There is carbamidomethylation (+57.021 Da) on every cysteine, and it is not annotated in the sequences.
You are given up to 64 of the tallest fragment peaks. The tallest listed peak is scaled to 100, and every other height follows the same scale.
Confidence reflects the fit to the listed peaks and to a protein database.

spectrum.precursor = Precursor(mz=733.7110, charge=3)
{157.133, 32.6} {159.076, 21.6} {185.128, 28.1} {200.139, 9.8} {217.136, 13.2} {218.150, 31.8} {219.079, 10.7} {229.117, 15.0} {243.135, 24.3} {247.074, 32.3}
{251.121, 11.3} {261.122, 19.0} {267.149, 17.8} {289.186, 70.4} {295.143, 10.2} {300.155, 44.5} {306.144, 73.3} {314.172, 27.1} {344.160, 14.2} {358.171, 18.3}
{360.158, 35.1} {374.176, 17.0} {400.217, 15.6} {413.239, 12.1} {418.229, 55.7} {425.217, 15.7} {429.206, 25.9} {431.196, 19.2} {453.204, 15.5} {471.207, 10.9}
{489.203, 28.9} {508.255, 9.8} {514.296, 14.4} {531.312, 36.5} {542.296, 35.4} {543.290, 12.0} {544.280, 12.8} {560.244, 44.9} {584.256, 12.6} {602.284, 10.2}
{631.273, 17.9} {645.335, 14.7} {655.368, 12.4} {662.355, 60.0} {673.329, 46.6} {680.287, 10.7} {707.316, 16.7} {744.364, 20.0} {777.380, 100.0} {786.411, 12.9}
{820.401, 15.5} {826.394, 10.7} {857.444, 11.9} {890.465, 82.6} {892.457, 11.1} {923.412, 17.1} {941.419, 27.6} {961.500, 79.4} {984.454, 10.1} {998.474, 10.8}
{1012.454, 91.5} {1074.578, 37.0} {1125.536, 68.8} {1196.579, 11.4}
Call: TGFFMGGKDAILALDMIEAAK (almost certain, 99%)
Modifications: none | Calculated mass: 2198.1115 Da | Mass error: -0.2 ppm | Matched intensity: 74% | Backbone bonds with an ion: 15 of 20 | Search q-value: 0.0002 | Measured neutral mass: 2198.111 Da | Order not shown by the fragments: T1-G2, F4-M5, G6-K8, A20-K21
Ion assignments:
ion	m/z
y2	218.150
y3	289.186
y4	418.229
y5	531.312
y6	662.355
y7	777.380
y8	890.465
y9	961.500
y10	1074.578
b2	159.076
b3	306.144
b5	584.256
b8	826.394
b9	941.419
b9(2+)	471.207
b10	1012.454
b11	1125.536
y2-H2O	200.139
y4-H2O	400.217
b7-H2O	680.287
b9-H2O	923.412
a10	984.454
internal AI-CO	157.133
internal AI	185.128
internal DM-CO	219.079
internal LD	229.117
internal IE	243.135
internal DM	247.074
internal FF-CO	267.149
internal FF	295.143
internal DAI	300.155
internal IEA	314.172
internal GGKD	358.171
internal LDM	360.158
internal MIE	374.176
internal DAIL	413.239
internal ALDM	431.196
internal DMIE	489.203

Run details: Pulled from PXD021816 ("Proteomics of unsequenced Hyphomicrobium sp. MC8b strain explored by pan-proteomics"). Species: Hyphomicrobium sp. MC8b. Conditions of this sample: strain: MC8b; material: cells; medium: mineral minimal medium; time: exponential phase; genome: PRJEB40967. Proteins were digested with trypsin. These spectra were measured on Q Exactive HF.